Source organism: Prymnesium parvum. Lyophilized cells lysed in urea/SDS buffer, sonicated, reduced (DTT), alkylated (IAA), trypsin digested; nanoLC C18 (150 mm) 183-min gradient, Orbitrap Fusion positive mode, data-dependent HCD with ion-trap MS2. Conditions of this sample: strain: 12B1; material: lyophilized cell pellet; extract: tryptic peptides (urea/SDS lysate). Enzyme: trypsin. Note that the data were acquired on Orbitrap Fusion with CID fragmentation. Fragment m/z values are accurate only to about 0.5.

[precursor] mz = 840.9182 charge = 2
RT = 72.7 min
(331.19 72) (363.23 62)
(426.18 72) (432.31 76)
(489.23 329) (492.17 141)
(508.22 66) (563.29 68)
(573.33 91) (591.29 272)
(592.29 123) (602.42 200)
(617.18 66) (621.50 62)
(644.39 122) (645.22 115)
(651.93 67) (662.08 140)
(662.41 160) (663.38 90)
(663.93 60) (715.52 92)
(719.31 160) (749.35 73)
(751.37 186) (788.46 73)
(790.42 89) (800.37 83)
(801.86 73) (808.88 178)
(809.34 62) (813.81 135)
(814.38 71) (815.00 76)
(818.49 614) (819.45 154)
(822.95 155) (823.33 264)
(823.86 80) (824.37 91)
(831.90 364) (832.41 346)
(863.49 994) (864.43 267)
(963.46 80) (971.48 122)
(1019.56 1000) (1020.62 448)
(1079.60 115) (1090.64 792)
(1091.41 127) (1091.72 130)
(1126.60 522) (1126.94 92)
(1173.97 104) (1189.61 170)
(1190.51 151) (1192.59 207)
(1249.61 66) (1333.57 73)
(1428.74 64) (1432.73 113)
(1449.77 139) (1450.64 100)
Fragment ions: [(331.19, "y3 +VGR"), (432.31, "y4 +T"), (489.23, "y5 +G"), (602.42, "y6 +L"), (749.35, "y7 +M[Oxidation]"), (863.49, "y8 +N"), (1019.56, "y10 +GV"), (1090.64, "y11 +A"), (1189.61, "y12 +V"), (363.23, "b3 +FSQ"), (492.17, "b4 +E"), (591.29, "b5 +V"), (662.41, "b6 +A"), (719.31, "b7 +G"), (818.49, "b8 +V"), (1079.60, "b10 +NM[Oxidation]"), (1192.59, "b11 +L"), (1249.61, "b12 +G"), (1449.77, "b14 +TV"), (1428.74, "y14-H2O"), (573.33, "b5-H2O"), (644.39, "b6-H2O"), (800.37, "b8-H2O"), (1333.57, "b13-NH3"), (1432.73, "b14-NH3"), (563.29, "a5"), (790.42, "a8"), (831.90, "parent-H2O 2+"), (592.29, "b5 isotope"), (663.38, "b6 isotope"), (819.45, "b8 isotope"), (864.43, "y8 isotope"), (1020.62, "y10 isotope"), (1190.51, "y12 isotope"), (1450.64, "b14 isotope")]
First choice: FSQEVAGVNM[Oxidation]LGTVGR
Confidence in the match: 99%
Mods: oxidation on M10
Formula: C71H117N21O24S
Calculated mass: 1679.8301 Da
Precursor mass error: -4.9 ppm
Share of listed intensity explained: 68%
Bond coverage: 12 of 15
Protein match: NADH dehydrogenase subunit 11 (AB1Y20_017134, A0AB34ICG3)
Residues: 213-228
Protein's organism: Prymnesium parvum
Neutral mass: 1679.822 Da
Stretches of unproven order: F1-Q3, G15-R16